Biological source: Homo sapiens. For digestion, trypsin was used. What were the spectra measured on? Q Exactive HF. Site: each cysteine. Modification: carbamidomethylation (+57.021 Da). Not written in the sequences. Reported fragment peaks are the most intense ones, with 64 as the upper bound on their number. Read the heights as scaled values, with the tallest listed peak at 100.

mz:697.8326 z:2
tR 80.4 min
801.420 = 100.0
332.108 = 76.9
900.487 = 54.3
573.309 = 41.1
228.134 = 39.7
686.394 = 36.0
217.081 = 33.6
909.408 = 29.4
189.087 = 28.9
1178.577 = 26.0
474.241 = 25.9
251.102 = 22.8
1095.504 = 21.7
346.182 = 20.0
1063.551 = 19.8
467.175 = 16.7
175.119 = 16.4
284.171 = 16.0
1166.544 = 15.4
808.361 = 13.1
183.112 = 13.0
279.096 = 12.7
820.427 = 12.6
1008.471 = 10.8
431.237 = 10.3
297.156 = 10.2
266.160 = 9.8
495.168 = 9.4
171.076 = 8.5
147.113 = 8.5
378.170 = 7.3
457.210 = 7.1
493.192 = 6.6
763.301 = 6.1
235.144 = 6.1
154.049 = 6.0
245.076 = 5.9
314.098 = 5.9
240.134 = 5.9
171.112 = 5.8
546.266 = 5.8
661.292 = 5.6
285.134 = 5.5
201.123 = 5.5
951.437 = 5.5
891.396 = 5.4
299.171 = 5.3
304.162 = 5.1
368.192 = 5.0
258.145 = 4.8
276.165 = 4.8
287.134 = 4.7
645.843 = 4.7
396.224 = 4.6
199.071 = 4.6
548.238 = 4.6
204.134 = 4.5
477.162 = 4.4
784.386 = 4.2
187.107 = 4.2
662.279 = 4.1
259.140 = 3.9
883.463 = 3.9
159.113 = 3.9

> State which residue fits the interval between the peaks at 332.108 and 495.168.
The two peaks differ by 163.060; this matches tyrosine (Y), residue mass 163.063.

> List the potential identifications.
SEDYVDIVQGNR (confidence 99%)

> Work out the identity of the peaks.
175.119	y1+
346.182	y3+
474.241	y4+
573.309	y5+
686.394	y6+
801.420	y7+
900.487	y8+
1063.551	y9+
1178.577	y10+
217.081	b2+
332.108	b3+
495.168	b4+
457.210	y4-NH3+
784.386	y7-NH3+
883.463	y8-NH3+
199.071	b2-H2O+
314.098	b3-H2O+
477.162	b4-H2O+
189.087	a2+
467.175	a4+
228.134	internal VQ
245.076	internal ED
251.102	internal DY-CO
279.096	internal DY
493.192	internal DYVD

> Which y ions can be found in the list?
y1, y3, y4, y5, y6, y7, y8, y9 and y10.

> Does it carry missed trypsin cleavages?
No missed sites.

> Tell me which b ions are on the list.
b2, b3 and b4.

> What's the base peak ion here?
m/z 801.420 is y7+: the last 7 residues (DIVQGNR), charge 1+.